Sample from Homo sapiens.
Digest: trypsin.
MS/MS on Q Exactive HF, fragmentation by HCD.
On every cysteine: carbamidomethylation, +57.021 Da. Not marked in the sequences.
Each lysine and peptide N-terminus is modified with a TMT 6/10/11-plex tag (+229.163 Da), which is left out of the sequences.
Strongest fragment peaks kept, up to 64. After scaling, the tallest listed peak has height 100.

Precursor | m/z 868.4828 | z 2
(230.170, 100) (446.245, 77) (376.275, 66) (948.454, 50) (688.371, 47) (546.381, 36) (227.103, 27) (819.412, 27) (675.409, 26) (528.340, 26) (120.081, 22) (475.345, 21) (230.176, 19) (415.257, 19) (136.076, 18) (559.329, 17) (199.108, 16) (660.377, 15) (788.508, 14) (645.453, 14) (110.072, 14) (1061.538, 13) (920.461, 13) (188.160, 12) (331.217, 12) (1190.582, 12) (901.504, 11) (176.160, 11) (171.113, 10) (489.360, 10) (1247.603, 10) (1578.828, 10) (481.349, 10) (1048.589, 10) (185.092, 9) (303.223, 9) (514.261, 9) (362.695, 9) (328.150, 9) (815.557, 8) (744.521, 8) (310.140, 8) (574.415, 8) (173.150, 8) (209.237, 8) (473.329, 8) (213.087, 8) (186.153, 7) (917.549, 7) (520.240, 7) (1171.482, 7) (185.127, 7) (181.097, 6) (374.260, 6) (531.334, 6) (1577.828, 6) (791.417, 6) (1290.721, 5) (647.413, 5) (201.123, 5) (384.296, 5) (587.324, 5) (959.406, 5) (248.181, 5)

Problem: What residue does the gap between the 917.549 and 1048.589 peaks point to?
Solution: The step is 131.040; methionine (M) has residue mass 131.040 and matches it.

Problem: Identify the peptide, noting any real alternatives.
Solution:
* TDLEMQ(deam)IEGLK - 99%

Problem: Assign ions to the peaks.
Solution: 171.113: int GL, 230.170: whole tag, 303.223: a1, 331.217: b1, 376.275: y1, 446.245: b2, 489.360: y2, 531.334: a3, 546.381: y3, 559.329: b3, 660.377: a4, 688.371: b4, 788.508: y5, 791.417: a5, 819.412: b5, 917.549: y6, 920.461: a6, 948.454: b6, 1048.589: y7, 1061.538: b7, 1190.582: b8, 1247.603: b9, 1290.721: y9

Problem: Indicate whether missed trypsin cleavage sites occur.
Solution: None.

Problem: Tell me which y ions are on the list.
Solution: y1, y2, y3, y5, y6, y7 and y9.